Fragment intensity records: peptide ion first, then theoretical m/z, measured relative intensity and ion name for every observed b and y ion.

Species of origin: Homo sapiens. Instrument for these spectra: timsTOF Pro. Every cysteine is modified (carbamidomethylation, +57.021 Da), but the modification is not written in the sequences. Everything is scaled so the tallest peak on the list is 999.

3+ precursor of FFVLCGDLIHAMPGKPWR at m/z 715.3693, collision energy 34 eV
875.9476[999] "y15^2+"
740.4202[727] "y6"
819.4056[560] "y14^2+"
394.2125[443] "b3"
925.4818[443] "y16^2+"
295.1441[418] "b2"
942.4978[418] "y8"
739.3903[347] "y13^2+"
1079.5568[347] "y9"
871.4607[343] "y7"
985.4944[209] "b17^2+"
1637.8040[159] "y14"
839.3756[121] "b7"

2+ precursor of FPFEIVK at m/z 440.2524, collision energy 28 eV
732.4291[999] "y6"
635.3763[981] "y5"
359.2653[708] "y3"
634.3235[690] "b5"
392.1969[613] "b3"
488.3079[606] "y4"
245.1284[416] "b2"
521.2394[357] "b4"

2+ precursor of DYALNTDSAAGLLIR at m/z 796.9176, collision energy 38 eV
793.3363[999] "b7"
1016.5735[719] "y10"
915.5258[642] "y9"
350.1347[631] "b3"
713.4669[619] "y7"
279.0975[497] "b2"
800.4988[479] "y8"
571.3926[444] "y5"
401.2871[427] "y3"
1130.6165[386] "y11"
642.4297[368] "y6"
577.2617[350] "b5"
1243.7004[152] "y12"

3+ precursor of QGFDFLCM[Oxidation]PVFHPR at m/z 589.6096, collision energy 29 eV
717.8365[999] "y11^2+"
556.2991[990] "y4"
655.3674[930] "y5"
595.2511[896] "b5"
448.1827[603] "b4"
899.4556[603] "y7"
752.4202[353] "y6"
660.3230[267] "y10^2+"

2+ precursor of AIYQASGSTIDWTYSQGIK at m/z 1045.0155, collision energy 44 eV
796.4199[999] "y7"
547.2875[959] "b5"
476.2504[858] "b4"
1542.7434[848] "y14"
691.3409[838] "b7"
1107.5317[827] "b11"
532.3090[818] "y5"
1455.7114[726] "y13"
778.3730[656] "b8"
982.4993[605] "y8"
634.3195[525] "b6"
348.1918[515] "b3"
879.4207[515] "b9"
992.5048[464] "b10"
1097.5262[323] "y9"
1398.6899[323] "y12"